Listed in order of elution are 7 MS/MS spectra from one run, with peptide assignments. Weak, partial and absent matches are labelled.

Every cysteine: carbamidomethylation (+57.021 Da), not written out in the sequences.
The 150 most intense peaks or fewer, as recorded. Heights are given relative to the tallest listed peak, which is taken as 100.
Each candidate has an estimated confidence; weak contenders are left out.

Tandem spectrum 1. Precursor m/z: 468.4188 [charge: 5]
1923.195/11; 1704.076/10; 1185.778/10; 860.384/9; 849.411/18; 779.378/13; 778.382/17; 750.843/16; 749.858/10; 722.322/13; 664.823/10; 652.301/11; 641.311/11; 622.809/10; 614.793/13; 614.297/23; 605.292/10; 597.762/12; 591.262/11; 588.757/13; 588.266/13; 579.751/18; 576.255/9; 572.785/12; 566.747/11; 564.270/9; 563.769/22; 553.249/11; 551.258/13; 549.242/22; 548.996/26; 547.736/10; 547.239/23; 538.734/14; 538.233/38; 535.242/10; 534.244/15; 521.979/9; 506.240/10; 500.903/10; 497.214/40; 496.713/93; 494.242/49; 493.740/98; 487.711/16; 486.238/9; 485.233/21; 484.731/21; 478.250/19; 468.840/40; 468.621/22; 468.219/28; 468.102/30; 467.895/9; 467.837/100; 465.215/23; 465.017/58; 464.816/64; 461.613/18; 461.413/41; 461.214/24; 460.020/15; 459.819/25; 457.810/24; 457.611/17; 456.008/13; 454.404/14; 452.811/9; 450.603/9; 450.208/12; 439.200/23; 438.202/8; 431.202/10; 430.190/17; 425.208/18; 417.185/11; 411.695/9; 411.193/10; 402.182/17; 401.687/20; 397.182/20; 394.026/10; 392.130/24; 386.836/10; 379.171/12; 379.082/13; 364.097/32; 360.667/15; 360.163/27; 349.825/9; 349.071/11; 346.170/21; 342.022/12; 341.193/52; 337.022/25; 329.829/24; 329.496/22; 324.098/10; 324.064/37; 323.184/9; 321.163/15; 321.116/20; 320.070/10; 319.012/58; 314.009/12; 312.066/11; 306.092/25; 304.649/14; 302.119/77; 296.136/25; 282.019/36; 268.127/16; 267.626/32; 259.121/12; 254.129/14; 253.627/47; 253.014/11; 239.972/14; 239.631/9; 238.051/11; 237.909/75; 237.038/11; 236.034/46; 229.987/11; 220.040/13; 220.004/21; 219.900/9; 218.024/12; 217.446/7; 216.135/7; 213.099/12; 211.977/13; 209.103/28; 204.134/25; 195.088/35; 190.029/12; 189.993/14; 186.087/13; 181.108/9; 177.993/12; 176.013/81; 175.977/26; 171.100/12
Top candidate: HGTTHGQTGDTTRHAHYHHGK picked at isotope +2
Reliability: 90%
PTMs: none
Precursor neutral mass: 2337.058 Da (M+2 peak)
Stretches of unproven order: H1-G2, G20-K21
Annotation: 171.100 (y_3++) | 195.088 (b_2) | 204.134 (y_2) | 239.631 (y_4++) | 267.626 (b_5++) | 268.127 (b_5++ isotope) | 296.136 (b_3) | 321.163 (y_5++) | 323.184 (y_3-H2O) | 329.496 (y_8+++) | 329.829 (y_8+++ isotope) | 341.193 (y_3) | 360.163 (b_7++) | 360.667 (b_7++ isotope) | 379.171 (b_4-H2O) | 397.182 (b_4) | 401.687 (b_8-H2O++) | 402.182 (b_8-NH3++) | 425.208 (y_7++) | 430.190 (b_9-H2O++) | 439.200 (b_9++) | 478.250 (y_4) | 487.711 (b_10-H2O++) | 493.740 (y_8++) | 494.242 (y_8++ isotope) | 496.713 (b_10++) | 497.214 (b_10++ isotope) | 506.240 (y_13+++) | 534.244 (b_5) | 535.242 (b_5 isotope) | 538.233 (b_11-H2O++) | 538.734 (b_11-H2O++ isotope) | 547.239 (b_11++) | 547.736 (b_11++ isotope) | 588.757 (b_12-H2O++) | 591.262 (b_6) | 597.762 (b_12++) | 641.311 (y_5) | 749.858 (y_13-H2O++) | 778.382 (y_6) | 849.411 (y_7)

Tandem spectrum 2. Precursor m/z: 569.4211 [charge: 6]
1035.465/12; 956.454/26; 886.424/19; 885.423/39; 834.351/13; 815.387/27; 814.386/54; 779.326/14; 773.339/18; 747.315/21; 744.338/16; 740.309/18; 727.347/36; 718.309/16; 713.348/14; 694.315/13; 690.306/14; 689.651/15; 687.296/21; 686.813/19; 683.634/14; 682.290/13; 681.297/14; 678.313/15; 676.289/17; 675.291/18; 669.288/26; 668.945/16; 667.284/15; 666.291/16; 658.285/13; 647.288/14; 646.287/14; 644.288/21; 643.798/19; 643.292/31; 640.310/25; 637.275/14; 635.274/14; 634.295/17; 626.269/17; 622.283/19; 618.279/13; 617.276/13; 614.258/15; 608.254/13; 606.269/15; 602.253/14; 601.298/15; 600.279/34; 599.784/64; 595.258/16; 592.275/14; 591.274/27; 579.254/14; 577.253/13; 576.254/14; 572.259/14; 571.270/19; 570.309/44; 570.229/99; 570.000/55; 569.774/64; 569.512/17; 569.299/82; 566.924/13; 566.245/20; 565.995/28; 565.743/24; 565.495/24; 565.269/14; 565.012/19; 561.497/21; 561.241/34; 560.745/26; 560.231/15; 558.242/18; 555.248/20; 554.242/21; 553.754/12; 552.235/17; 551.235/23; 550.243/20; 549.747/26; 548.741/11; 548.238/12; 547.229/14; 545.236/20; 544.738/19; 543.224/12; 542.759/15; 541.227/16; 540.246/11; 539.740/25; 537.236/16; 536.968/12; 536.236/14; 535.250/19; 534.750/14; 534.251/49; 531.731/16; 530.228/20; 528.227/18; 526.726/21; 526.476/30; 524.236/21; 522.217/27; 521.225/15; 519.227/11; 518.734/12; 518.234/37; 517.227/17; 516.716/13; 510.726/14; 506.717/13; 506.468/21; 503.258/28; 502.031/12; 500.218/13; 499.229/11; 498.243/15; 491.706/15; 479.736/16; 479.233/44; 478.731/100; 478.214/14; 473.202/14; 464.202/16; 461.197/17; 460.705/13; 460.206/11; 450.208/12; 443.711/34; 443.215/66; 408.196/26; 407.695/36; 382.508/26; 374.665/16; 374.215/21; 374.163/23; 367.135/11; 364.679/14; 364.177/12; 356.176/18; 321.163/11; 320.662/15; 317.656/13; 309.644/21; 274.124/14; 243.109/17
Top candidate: AGHGHSAESSRQSGTHHAENSSGGQAASSHEQAR picked at isotope +1
Reliability: 45%
Other candidates: AGHGHSAESSRQSGTHHAEN(+0.98)SSGGQAASSHEQAR - 45%; AGHGHSAESSRQ(+0.98)SGTHHAENSSGGQAASSHEQAR - 5%
Precursor neutral mass: 3410.483 Da (M+1 peak)
Annotation for the leading candidate: 243.109 (internal-GGQ) | 274.124 (b_6++) | 309.644 (b_7++) | 320.662 (y_5++) | 321.163 (y_5++ isotope) | 364.177 (y_6++) | 364.679 (y_6++ isotope) | 374.163 (b_8++) | 374.215 (y_3) | 374.665 (b_8++ isotope) | 407.695 (y_7++) | 408.196 (y_7++ isotope) | 443.215 (y_8++) | 460.206 (b_5) | 461.197 (b_10++) | 478.731 (y_9++) | 479.233 (y_9++ isotope) | 479.736 (y_9++ 2nd isotope) | 503.258 (y_4) | 534.251 (y_10-NH3++) | 534.750 (y_10-NH3++ isotope) | 542.759 (y_10++) | 547.229 (b_6) | 571.270 (y_11++) | 591.274 (y_12-NH3++) | 599.784 (y_12++) | 634.295 (y_13-H2O++) | 640.310 (y_5) | 643.292 (y_13++) | 643.798 (y_13++ isotope) | 666.291 (b_14-H2O++) | 675.291 (b_14++) | 678.313 (y_14-NH3++) | 686.813 (y_14++) | 727.347 (y_6) | 747.315 (b_8) | 814.386 (y_7) | 815.387 (y_7 isotope) | 834.351 (b_9) | 885.423 (y_8) | 886.424 (y_8 isotope) | 956.454 (y_9)

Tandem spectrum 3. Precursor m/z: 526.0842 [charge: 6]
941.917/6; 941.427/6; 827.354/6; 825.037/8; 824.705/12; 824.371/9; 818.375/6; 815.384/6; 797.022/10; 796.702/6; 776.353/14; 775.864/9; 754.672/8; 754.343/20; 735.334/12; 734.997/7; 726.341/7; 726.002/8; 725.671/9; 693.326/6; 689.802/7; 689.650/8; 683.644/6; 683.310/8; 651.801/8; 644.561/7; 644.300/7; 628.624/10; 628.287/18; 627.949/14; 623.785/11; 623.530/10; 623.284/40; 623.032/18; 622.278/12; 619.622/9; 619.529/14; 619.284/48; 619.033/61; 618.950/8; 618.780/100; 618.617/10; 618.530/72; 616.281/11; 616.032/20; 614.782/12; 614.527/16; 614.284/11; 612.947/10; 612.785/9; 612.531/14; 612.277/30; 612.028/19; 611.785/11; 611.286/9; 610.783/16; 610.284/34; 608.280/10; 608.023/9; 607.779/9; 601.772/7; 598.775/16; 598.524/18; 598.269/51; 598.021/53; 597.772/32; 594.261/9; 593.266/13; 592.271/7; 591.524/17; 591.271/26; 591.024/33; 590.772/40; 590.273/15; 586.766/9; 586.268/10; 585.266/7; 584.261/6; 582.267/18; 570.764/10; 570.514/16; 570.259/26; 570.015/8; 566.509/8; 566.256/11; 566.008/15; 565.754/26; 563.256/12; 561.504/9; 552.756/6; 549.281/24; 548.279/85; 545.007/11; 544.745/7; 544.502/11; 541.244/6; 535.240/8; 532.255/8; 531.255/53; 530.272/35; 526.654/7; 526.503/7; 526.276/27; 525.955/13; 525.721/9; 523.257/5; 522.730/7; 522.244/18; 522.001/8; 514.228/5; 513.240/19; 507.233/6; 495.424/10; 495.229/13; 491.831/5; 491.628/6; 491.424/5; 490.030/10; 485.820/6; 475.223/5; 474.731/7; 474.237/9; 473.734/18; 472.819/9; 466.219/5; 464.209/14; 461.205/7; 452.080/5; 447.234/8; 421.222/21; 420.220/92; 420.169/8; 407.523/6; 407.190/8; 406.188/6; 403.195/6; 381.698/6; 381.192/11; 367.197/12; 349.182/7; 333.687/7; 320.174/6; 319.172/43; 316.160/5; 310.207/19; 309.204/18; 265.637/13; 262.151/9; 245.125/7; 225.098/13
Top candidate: RHQTTHGQTGDTTEHGHPSHGQTIQTGSR picked at isotope +2
Reliability: 90%
PTMs: none
Precursor neutral mass: 3150.462 Da (M+2 peak)
Stretches of unproven order: R1-H6, G7-Q8, T9-D11, T12-H15, P18-H20, G21-Q22, T23-I24, S28-R29
Annotation: 245.125 (y_2-NH3) | 262.151 (y_2) | 265.637 (y_5-H2O++) | 316.160 (b_8+++) | 319.172 (y_3) | 320.174 (y_3 isotope) | 381.192 (b_6++) | 403.195 (y_4-NH3) | 407.190 (b_11+++) | 407.523 (b_11+++ isotope) | 420.220 (y_4) | 421.222 (y_4 isotope) | 473.734 (b_8++) | 474.237 (b_8++ isotope) | 507.233 (internal-PSHGQ) | 530.272 (y_5-H2O) | 531.255 (y_5-NH3) | 532.255 (y_5-NH3 isotope) | 548.279 (y_5) | 549.281 (y_5 isotope) | 563.256 (b_15+++) | 582.267 (b_16+++) | 601.772 (b_11-NH3++) | 608.280 (internal-PSHGQT) | 610.284 (b_11++) | 610.783 (b_11++ isotope) | 611.286 (b_11++ 2nd isotope) | 611.785 (b_11++ 3rd isotope) | 627.949 (b_17+++) | 628.287 (b_17+++ isotope) | 628.624 (b_17+++ 2nd isotope) | 644.300 (y_18+++) | 651.801 (b_12-H2O++) | 734.997 (b_20+++) | 735.334 (y_21+++) | 796.702 (b_22+++) | 941.427 (b_17++)

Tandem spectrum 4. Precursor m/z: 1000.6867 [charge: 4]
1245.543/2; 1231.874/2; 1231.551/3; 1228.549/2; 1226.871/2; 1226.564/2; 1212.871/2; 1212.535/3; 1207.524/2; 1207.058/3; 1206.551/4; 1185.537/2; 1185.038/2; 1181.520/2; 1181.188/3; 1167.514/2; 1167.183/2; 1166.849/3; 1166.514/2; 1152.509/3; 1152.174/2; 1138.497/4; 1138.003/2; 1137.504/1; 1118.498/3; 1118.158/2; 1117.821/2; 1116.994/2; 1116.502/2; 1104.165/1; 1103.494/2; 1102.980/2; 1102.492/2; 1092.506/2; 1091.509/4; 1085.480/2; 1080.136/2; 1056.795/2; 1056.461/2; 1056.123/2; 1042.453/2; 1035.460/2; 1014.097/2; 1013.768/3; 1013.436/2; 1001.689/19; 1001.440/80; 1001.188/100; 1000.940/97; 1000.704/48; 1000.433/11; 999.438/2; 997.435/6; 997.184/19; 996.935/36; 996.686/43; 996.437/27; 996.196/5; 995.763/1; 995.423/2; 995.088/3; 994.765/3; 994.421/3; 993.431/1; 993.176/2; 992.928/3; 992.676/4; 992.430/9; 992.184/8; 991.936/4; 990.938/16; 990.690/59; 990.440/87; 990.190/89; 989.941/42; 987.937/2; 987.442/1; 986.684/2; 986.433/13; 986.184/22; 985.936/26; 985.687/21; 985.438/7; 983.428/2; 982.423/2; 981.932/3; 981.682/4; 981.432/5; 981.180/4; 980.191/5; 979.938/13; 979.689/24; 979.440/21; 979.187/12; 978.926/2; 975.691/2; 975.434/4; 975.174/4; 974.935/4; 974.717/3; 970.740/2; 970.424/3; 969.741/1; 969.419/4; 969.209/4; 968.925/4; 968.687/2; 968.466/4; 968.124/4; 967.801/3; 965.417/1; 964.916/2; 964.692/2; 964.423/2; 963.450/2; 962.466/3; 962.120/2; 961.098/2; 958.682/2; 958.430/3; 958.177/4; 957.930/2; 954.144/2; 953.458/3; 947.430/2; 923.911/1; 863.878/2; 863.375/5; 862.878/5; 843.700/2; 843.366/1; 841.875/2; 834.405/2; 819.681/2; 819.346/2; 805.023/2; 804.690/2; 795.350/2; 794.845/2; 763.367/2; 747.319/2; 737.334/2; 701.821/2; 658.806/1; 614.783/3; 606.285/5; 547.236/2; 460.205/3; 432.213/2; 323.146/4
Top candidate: AGHGHSAESSRQSGTHHAENSSGGQAASSHEQ(+0.98)ARSSAGER picked at isotope +1
Reliability: 90%
PTMs: deamidation on Q32
Precursor neutral mass: 3998.718 Da (M+1 peak)
Stretches of unproven order: A1-G4, A7-E8, S9-H16, E19-A26, A33-R34, A37-R40
Annotation: 323.146 (b_4) | 432.213 (y_4) | 460.205 (b_5) | 547.236 (b_6) | 606.285 (y_6) | 614.783 (y_11++) | 701.821 (y_13++) | 737.334 (y_14++) | 747.319 (b_8) | 804.690 (y_24+++) | 805.023 (y_24+++ isotope) | 862.878 (b_17++) | 863.375 (b_17++ isotope) | 863.878 (b_17++ 2nd isotope) | 962.466 (y_9) | 996.196 (precursor-NH3++++) | 1056.123 (b_32+++) | 1056.461 (b_32+++ isotope) | 1056.795 (b_32+++ 2nd isotope) | 1091.509 (y_10) | 1092.506 (y_10 isotope) | 1102.492 (y_22++) | 1228.549 (y_11)

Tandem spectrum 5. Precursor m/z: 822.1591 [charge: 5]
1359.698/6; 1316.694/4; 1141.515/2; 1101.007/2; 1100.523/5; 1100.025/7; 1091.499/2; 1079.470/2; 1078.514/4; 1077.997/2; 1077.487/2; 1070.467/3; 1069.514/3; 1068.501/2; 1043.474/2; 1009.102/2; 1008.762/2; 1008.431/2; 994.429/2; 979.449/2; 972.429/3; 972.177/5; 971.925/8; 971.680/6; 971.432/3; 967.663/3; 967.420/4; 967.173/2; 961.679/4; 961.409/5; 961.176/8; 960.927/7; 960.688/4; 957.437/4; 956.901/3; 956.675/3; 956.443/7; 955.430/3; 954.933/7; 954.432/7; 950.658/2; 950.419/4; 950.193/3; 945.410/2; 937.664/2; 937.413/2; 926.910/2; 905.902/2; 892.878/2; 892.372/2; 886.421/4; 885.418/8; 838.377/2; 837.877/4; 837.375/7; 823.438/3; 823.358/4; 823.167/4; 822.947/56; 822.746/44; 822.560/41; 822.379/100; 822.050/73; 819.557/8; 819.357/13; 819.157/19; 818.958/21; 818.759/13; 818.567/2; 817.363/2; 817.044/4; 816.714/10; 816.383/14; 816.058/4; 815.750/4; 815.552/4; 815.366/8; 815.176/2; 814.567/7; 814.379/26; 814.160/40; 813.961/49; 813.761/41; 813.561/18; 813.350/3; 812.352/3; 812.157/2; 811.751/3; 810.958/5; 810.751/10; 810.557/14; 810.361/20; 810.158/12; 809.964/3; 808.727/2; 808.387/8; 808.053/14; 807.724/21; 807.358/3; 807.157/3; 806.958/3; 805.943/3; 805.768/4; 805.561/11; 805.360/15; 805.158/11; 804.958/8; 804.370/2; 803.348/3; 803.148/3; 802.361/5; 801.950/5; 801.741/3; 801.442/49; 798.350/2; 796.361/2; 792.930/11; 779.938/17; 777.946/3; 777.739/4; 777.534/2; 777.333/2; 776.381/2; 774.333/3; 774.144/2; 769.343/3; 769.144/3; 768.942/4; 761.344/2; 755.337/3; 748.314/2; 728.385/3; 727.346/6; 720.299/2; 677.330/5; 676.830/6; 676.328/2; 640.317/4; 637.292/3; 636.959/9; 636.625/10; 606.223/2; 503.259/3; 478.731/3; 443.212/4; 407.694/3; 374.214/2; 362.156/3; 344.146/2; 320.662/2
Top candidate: SHHEDRAGHGHSADSSRQSGTPHAETSSGGQAASSHEQAR picked at isotope +2
Reliability: 45%
Other candidates: SHHEDRAGHGHSADSSRQ(+0.98)SGTPHAETSSGGQAASSHEQAR picked at isotope +1 - 40%
Precursor neutral mass: 4105.759 Da (M+2 peak)
Annotation for the leading candidate: 320.662 (y_5++) | 344.146 (b_3-H2O) | 362.156 (b_3) | 374.214 (y_3) | 407.694 (y_7++) | 443.212 (y_8++) | 478.731 (y_9++) | 503.259 (y_4) | 606.223 (b_5) | 636.625 (y_19+++) | 636.959 (y_19+++ isotope) | 637.292 (y_19+++ 2nd isotope) | 640.317 (y_5) | 727.346 (y_6) | 796.361 (y_7-H2O) | 814.379 (y_7) | 837.375 (y_17++) | 837.877 (y_17++ isotope) | 838.377 (y_17++ 2nd isotope) | 885.418 (y_8) | 886.421 (y_8 isotope) | 905.902 (y_18++) | 954.432 (y_19++) | 954.933 (y_19++ isotope) | 955.430 (y_19++ 2nd isotope) | 956.443 (y_9)

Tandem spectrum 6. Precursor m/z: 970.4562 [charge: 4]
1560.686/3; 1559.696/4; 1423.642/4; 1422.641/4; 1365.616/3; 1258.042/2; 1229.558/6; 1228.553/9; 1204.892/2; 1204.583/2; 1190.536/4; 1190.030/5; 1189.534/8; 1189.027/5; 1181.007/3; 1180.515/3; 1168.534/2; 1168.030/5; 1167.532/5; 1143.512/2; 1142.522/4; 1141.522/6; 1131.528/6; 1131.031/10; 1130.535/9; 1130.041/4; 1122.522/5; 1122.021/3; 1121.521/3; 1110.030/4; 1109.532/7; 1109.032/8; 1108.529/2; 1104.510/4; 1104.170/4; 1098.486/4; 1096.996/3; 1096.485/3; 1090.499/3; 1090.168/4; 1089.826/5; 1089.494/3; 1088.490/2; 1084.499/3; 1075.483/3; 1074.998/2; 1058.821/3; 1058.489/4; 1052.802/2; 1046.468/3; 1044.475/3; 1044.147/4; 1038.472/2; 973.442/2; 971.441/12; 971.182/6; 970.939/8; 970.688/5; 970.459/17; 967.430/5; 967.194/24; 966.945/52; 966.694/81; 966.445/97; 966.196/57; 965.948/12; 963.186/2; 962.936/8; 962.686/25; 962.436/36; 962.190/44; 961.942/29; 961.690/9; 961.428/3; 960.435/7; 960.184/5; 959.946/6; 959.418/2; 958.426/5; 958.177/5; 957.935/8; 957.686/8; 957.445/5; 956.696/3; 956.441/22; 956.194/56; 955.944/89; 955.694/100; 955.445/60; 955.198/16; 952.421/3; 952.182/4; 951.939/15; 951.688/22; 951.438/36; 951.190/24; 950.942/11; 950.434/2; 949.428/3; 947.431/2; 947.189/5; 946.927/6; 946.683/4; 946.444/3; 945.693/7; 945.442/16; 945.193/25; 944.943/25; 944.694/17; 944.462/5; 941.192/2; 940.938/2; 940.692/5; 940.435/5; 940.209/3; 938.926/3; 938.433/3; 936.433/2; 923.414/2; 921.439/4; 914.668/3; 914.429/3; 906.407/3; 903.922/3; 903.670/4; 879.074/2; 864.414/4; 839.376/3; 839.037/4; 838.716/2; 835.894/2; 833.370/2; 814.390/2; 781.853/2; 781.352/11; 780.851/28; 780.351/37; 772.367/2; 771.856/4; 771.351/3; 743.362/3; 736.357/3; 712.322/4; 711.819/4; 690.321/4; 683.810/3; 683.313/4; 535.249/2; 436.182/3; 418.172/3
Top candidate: QPGSTVHGRLETTHGQ(+0.98)TGDTTRHGHSGYGQSTQTGSR picked at isotope +1
Reliability: 35%
Other candidates: Q(+0.98)PGSTVHGRLETTHGQTGDTTRHGHSGYGQSTQTGSR picked at isotope +1 - 30%; QPGSTVHGRLETTHGQTGDTTRHGHSGYGQSTQTGSR picked at isotope +2 - 25%
Precursor neutral mass: 3877.796 Da (M+1 peak)
Annotation for the leading candidate: 683.313 (y_13++) | 683.810 (y_13++ isotope) | 690.321 (b_7-NH3) | 711.819 (y_14++) | 712.322 (y_14++ isotope) | 736.357 (y_7) | 771.351 (y_15-H2O++) | 771.856 (y_15-H2O++ isotope) | 780.351 (y_15++) | 780.851 (y_15++ isotope) | 781.352 (y_15++ 2nd isotope) | 781.853 (y_15++ 3rd isotope) | 835.894 (b_16-NH3++) | 838.716 (y_24+++) | 864.414 (y_8) | 914.429 (b_18-H2O++) | 921.439 (y_9) | 950.942 (y_18-NH3++) | 951.438 (y_18-NH3++ isotope) | 951.939 (y_18-NH3++ 2nd isotope) | 965.948 (precursor-NH3++++) | 966.196 (precursor-NH3++++ isotope) | 966.445 (precursor-NH3++++ 2nd isotope) | 966.694 (precursor-NH3++++ 3rd isotope) | 1084.499 (y_10) | 1141.522 (y_11) | 1142.522 (y_11 isotope) | 1180.515 (y_23-NH3++) | 1181.007 (y_23-NH3++ isotope) | 1189.027 (y_23++) | 1189.534 (y_23++ isotope) | 1190.030 (y_23++ 2nd isotope) | 1190.536 (y_23++ 3rd isotope) | 1228.553 (y_12) | 1229.558 (y_12 isotope) | 1365.616 (y_13) | 1422.641 (y_14) | 1423.642 (y_14 isotope) | 1559.696 (y_15)

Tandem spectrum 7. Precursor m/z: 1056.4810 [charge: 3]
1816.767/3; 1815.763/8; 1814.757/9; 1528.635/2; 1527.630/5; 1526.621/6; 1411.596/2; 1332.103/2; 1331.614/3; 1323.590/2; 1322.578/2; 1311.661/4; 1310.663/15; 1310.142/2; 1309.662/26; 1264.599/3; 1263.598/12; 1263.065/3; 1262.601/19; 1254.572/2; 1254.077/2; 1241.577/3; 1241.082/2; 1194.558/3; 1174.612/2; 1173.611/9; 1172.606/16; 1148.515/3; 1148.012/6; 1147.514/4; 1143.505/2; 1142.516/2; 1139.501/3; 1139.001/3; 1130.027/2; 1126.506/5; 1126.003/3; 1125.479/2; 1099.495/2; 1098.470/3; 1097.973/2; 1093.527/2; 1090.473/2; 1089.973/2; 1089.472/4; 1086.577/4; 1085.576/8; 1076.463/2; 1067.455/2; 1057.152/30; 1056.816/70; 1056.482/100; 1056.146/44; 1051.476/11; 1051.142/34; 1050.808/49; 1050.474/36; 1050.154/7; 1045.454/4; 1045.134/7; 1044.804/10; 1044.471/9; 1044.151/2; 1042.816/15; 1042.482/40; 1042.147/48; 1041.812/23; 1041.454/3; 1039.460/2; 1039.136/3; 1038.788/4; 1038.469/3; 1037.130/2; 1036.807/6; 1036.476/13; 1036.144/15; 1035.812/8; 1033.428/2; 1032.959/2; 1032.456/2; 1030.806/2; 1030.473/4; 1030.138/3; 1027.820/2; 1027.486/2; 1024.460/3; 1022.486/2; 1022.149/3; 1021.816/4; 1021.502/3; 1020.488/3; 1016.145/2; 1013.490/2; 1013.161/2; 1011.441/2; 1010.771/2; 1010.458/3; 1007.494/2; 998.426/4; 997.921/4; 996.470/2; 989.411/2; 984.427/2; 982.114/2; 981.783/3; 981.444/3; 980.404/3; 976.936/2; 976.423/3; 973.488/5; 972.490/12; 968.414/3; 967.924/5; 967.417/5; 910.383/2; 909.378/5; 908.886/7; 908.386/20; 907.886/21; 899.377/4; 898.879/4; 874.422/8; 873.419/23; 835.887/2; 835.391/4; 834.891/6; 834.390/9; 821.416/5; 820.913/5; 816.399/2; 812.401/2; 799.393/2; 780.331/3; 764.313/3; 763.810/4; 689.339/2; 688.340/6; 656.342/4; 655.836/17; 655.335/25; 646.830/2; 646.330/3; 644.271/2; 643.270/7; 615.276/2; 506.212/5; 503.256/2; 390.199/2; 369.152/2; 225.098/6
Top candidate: HSGSHHHEASSWADSSRHSLVGQGQSSGPR picked at isotope +2
Reliability: 99%
PTMs: none
Precursor neutral mass: 3166.421 Da (M+2 peak)
Stretches of unproven order: H1-S2, G3-S4, E8-A9, S11-A13, S15-R17, G24-Q25, S26-R30
Annotation: 225.098 (b_2) | 369.152 (b_4) | 503.256 (y_5) | 506.212 (b_5) | 615.276 (a_6) | 643.270 (b_6) | 644.271 (b_6 isotope) | 646.330 (y_13-H2O++) | 646.830 (y_13-H2O++ isotope) | 655.335 (y_13++) | 655.836 (y_13++ isotope) | 656.342 (y_13++ 2nd isotope) | 688.340 (y_7) | 689.339 (y_7 isotope) | 763.810 (b_14++) | 764.313 (b_14++ isotope) | 780.331 (b_7) | 816.399 (y_8) | 873.419 (y_9) | 874.422 (y_9 isotope) | 972.490 (y_10) | 973.488 (y_10 isotope) | 980.404 (b_9) | 1050.154 (precursor-NH3+++) | 1067.455 (b_10) | 1085.576 (y_11) | 1086.577 (y_11 isotope) | 1093.527 (y_21++) | 1172.606 (y_12) | 1173.611 (y_12 isotope) | 1174.612 (y_12 2nd isotope) | 1309.662 (y_13) | 1310.663 (y_13 isotope) | 1311.661 (y_13 2nd isotope) | 1411.596 (b_13) | 1526.621 (b_14) | 1527.630 (b_14 isotope) | 1528.635 (b_14 2nd isotope)

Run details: Sample source (organism): Homo sapiens. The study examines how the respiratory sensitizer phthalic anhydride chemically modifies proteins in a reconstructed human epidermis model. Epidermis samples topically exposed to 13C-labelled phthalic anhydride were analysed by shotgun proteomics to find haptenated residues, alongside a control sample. Sample conditions: material: reconstructed human epidermis. The proteins underwent trypsin digestion. Run on Q Exactive HF.